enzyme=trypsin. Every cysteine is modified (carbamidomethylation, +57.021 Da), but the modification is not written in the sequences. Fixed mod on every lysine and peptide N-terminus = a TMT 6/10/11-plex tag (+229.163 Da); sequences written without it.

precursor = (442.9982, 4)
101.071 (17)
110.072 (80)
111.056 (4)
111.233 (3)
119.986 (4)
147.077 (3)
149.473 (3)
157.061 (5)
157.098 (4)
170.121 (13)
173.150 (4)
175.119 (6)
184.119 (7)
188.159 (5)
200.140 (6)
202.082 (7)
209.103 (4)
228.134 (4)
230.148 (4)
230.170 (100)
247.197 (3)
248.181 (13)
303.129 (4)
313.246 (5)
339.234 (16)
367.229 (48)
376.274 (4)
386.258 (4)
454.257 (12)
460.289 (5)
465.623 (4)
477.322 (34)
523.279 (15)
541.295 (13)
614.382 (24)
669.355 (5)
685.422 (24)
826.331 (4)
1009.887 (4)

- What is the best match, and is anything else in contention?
  HSSQTSNLAHKT 99%

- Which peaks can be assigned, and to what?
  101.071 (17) [immonium Q]
110.072 (80) [immonium H]
111.056 (4) [unknown]
111.233 (3) [unknown]
119.986 (4) [unknown]
147.077 (3) [unknown]
149.473 (3) [unknown]
157.061 (5) [unknown]
157.098 (4) [unknown]
170.121 (13) [unknown]
173.150 (4) [unknown]
175.119 (6) [unknown]
184.119 (7) [b1++]
188.159 (5) [unknown]
200.140 (6) [int(NL-CO)]
202.082 (7) [int(SN)]
209.103 (4) [int(AH)]
228.134 (4) [int(NL)]
230.148 (4) [unknown]
230.170 (100) [tag ion]
247.197 (3) [unknown]
248.181 (13) [unknown]
303.129 (4) [int(SSQ)]
313.246 (5) [unknown]
339.234 (16) [a1]
367.229 (48) [b1]
376.274 (4) [unknown]
386.258 (4) [unknown]
454.257 (12) [b2]
460.289 (5) [unknown]
465.623 (4) [unknown]
477.322 (34) [y2]
523.279 (15) [b3-H2O]
541.295 (13) [b3]
614.382 (24) [y3]
669.355 (5) [b4]
685.422 (24) [y4]
826.331 (4) [unknown]
1009.887 (4) [unknown]

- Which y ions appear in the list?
  y2, y3 and y4.

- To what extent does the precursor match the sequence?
  The computed m/z is 442.9981; the error is therefore +0.2 ppm.

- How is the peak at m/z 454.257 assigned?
  m/z: 454.257 | Ion: b2 | Description: the first 2 residues (HS), charge 1+

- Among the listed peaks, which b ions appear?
  b1, b2, b3 and b4.